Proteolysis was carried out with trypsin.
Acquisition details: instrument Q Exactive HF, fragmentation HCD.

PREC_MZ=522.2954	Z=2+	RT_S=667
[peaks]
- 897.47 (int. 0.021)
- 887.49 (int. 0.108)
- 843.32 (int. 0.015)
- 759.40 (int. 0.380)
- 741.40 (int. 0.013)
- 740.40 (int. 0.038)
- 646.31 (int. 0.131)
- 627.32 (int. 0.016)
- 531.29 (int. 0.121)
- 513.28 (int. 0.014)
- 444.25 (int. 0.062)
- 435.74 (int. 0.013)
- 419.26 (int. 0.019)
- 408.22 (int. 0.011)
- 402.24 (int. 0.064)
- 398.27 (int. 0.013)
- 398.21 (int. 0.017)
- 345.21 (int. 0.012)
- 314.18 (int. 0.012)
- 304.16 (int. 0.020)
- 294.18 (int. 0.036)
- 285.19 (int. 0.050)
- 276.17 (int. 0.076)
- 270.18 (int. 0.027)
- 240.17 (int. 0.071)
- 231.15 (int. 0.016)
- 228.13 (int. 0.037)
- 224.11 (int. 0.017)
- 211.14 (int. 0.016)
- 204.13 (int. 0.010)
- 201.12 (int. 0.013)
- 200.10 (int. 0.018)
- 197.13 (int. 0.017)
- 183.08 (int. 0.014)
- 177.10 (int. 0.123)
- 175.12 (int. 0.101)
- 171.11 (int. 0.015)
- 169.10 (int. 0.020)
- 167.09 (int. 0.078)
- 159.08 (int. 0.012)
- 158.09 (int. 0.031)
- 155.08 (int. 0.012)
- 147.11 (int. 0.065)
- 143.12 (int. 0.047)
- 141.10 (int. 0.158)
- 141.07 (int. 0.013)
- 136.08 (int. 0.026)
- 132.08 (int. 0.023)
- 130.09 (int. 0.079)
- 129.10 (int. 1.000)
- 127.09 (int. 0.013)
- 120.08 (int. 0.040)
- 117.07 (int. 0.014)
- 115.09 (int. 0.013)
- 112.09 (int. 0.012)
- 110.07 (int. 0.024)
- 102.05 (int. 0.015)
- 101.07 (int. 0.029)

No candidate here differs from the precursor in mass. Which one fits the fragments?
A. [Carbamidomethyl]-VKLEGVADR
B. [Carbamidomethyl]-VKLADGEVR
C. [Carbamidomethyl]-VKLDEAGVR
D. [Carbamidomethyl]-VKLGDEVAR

C fits best. Per candidate, the matched b and y ions number 7 for A, 7 for B, 9 for C and 7 for D.

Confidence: 85%
Annotated peaks:
* 129.10 = a(1)
* 759.40 = y(7)
* 646.31 = y(6)
* 531.29 = y(5)
* 887.49 = y(8)
* 175.12 = y(1)
* 402.24 = y(4)
* 444.25 = y(8)(2+)
* 285.19 = b(2)
* 228.13 = int(AGV)
* 158.09 = y(1)-NH3
* 102.05 = immonium E
* 513.28 = y(5)-H2O
* 398.27 = b(3)
* 435.74 = y(8)-NH3(2+)
* 314.18 = y(3)-NH3
* 112.09 = immonium R-NH3